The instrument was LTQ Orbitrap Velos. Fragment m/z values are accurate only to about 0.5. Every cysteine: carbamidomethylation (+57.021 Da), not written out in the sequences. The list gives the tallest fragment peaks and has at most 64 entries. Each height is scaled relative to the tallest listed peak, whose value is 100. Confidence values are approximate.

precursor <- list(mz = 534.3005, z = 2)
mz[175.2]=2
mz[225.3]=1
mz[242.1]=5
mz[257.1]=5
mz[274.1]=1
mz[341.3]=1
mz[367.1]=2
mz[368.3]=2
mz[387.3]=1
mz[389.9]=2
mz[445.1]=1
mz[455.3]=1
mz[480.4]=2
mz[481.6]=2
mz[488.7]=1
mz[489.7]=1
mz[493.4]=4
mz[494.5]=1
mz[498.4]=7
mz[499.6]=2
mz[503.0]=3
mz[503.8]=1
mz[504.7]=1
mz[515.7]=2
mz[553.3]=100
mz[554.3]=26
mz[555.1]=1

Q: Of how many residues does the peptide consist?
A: The peptide is 8 residues long.

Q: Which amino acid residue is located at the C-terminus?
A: R, that is, arginine.

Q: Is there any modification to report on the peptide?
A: Yes, namely phosphorylation on S5.

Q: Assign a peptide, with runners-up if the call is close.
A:
  RLLMS(ph)LVR (95%)

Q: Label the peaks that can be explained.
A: y1 at 175.2, y2-17 at 257.1, a2 at 242.1

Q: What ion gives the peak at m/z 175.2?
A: The peak at m/z 175.2 belongs to y1, i.e. the last residue (R), charge 1+.

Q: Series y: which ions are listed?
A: y1.